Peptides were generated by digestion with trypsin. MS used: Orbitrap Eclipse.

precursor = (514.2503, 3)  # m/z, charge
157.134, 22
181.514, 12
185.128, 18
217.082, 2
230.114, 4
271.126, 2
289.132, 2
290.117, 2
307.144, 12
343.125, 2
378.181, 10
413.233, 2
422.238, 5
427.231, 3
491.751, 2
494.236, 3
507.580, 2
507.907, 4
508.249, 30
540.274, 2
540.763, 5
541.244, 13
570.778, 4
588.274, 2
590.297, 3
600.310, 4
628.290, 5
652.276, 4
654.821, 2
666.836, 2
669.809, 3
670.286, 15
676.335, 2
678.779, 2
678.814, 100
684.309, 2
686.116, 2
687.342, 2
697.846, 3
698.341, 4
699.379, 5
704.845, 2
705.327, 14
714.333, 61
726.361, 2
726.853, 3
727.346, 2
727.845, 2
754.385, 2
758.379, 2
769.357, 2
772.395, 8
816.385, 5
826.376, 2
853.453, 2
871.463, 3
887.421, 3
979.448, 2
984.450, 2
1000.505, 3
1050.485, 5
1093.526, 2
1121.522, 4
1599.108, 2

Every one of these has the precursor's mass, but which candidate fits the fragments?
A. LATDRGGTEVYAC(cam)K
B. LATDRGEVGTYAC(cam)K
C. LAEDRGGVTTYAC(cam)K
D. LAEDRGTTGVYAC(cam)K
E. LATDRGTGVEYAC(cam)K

Answer: E
Matched b and y ion counts: 13 for A, 11 for B, 8 for C, 8 for D and 16 for E.

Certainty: near certain
Labelled peaks:
157.134 → a2
185.128 → b2
217.082 → int TD
271.126 → y4^2
289.132 → y2-H2O
290.117 → y2-NH3
307.144 → y2
378.181 → y3
427.231 → b9-H2O^2
491.751 → b10-H2O^2
508.249 → precursor-H2O^3
540.274 → b5-NH3
541.244 → y4
570.778 → y10^2
628.290 → y11^2
652.276 → y5-H2O
669.809 → y12-H2O^2
670.286 → y5
678.814 → y12^2
698.341 → b7-NH3
705.327 → y13-H2O^2
714.333 → y13^2
754.385 → b8-H2O
769.357 → y6
772.395 → b8
826.376 → y7
853.453 → b9-H2O
871.463 → b9
984.450 → y9
1000.505 → b10